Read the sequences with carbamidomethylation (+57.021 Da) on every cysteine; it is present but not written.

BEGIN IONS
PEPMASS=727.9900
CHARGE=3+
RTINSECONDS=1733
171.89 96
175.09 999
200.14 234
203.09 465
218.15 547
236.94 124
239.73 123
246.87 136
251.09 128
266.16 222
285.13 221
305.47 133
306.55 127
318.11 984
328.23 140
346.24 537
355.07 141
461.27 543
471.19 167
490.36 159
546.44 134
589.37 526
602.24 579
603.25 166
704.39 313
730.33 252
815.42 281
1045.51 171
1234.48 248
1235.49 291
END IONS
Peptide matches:
1. MADFHKEEMDDQDKDKAK as its M+1 isotope (90%)
Mods: none | Chemical formula: C90H141N25O34S2 | Theoretical neutral mass: 2179.9514 Da | Matched intensity: 80% | Backbone bonds with an ion: 10 of 17 | Organism: Homo sapiens | Measured neutral mass: 2180.948 Da (M+1 peak)
Ion assignments: 218.15 (y(2)+), 346.24 (y(3)+), 461.27 (y(4)+), 589.37 (y(5)+), 704.39 (y(6)+), 203.09 (b(2)+), 318.11 (b(3)+), 602.24 (b(5)+), 730.33 (b(6)+), 1234.48 (b(10)+), 200.14 (y(2)-H2O+), 328.23 (y(3)-H2O+), 815.42 (y(7)-NH3+), 175.09 (a(2)+), 266.16 (internal-HK), 285.13 (internal-FH), 1235.49 (b(10)+ iso1)

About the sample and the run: organism=Homo sapiens. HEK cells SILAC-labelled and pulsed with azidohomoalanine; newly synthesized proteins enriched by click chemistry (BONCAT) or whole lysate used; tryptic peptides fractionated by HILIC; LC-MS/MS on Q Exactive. Sample conditions: material: cultured cells; fraction: HILIC fraction 14. Protein cleavage by trypsin. For these spectra the fragmentation method was HCD.